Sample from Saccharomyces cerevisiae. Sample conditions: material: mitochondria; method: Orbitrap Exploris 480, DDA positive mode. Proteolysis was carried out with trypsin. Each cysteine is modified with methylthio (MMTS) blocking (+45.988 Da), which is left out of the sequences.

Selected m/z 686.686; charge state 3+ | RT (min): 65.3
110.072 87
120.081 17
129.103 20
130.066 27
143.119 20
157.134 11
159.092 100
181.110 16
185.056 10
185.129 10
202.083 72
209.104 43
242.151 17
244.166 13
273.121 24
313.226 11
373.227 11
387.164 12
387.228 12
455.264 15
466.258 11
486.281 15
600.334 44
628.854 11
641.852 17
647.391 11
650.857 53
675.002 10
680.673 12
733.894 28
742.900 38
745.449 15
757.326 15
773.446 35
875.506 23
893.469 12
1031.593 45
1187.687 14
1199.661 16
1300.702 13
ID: GLWYSHMGWMLLKPNPK (60%) or another sequence or form (40%)
Precursor neutral mass: 2057.036 Da
Annotation:
- immonium W, 159.092
- immonium H, 110.072
- a2, 143.119
- y1-H2O, 129.103
- y4, 455.264
- y2, 244.166
- precursor-H2O+++, 680.673